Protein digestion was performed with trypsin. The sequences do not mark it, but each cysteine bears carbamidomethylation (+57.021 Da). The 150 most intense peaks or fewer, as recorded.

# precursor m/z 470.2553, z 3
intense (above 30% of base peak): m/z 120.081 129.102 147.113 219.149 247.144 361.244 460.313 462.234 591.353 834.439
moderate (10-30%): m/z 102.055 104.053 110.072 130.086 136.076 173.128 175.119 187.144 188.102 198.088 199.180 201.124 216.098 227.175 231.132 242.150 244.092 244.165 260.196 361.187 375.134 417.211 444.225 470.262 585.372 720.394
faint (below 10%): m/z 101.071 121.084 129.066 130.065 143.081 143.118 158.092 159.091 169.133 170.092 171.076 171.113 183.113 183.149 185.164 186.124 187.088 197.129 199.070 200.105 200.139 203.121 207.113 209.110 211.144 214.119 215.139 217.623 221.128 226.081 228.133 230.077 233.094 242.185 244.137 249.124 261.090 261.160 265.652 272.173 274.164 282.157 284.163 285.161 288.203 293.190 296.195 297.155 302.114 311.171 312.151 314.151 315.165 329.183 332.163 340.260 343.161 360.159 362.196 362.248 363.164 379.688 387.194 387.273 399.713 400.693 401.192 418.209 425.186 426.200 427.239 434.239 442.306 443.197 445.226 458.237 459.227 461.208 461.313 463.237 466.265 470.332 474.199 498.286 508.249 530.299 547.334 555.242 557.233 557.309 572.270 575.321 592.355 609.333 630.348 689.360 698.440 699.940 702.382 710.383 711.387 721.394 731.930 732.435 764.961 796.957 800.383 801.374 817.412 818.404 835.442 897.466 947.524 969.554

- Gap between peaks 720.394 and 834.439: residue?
  For a gap of 114.045, the match is asparagine (N), with residue mass 114.043.

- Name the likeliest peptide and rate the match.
  FVNTLNEMVTIK
Est. probability: 99%

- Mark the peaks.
  102.06 (immonium E), 104.05 (immonium M), 120.08 (immonium F), 121.08 (immonium F iso1), 129.10 (y1-H2O), 130.09 (y1-NH3), 147.11 (y1), 173.13 (internal-VT-CO), 183.11 (internal-VT-H2O), 186.12 (internal-VN-CO), 187.14 (internal-TL-CO), 188.10 (internal-NT-CO), 197.13 (internal-TL-H2O), 198.09 (internal-NT-H2O), 200.14 (internal-LN-CO), 201.12 (internal-VT), 214.12 (internal-VN), 215.14 (internal-TL), 216.10 (internal-NT), 219.15 (a2), 226.08 (internal-NE-H2O), 228.13 (internal-LN), 233.09 (internal-EM-CO), 242.19 (y2-H2O), 244.09 (internal-NE), 247.14 (b2), 260.20 (y2), 261.09 (internal-EM), 297.16 (internal-VNT-H2O), 311.17 (internal-NTL-H2O), 314.15 (internal-MVT-H2O), 315.17 (internal-VNT), 329.18 (internal-NTL), 332.16 (internal-MVT), 360.16 (internal-EMV), 361.19 (b3), 361.24 (y3), 362.25 (y3 iso1), 375.13 (internal-NEM), 434.24 (a4), 442.31 (y4-H2O), 444.23 (b4-H2O), 445.23 (b4-H2O iso1), 460.31 (y4), 461.21 (internal-EMVT), 461.31 (y4 iso1), 462.23 (b4), 463.24 (b4 iso1), 474.20 (internal-NEMV), 557.31 (b5-H2O), 575.32 (b5), 591.35 (y5), 592.36 (y5 iso1), 689.36 (b6), 702.38 (y6-H2O), 720.39 (y6), 721.39 (y6 iso1), 801.37 (b7-NH3), 817.41 (y7-NH3), 818.40 (b7), 834.44 (y7), 835.44 (y7 iso1), 947.52 (y8)

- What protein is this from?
  Solute carrier family 15 member 1 (Slc15a1, Q9JIP7), residues 491 to 502; the same sequence is also encoded elsewhere (other genes: 1).

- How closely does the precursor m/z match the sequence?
  The theoretical m/z is 470.2550, which gives an error of +0.6 ppm.

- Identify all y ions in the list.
  y1, y2, y3, y4, y5, y6, y7 and y8.

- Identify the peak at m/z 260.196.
  m/z 260.196 is due to y2, that is, the last 2 residues (IK), charge 1+.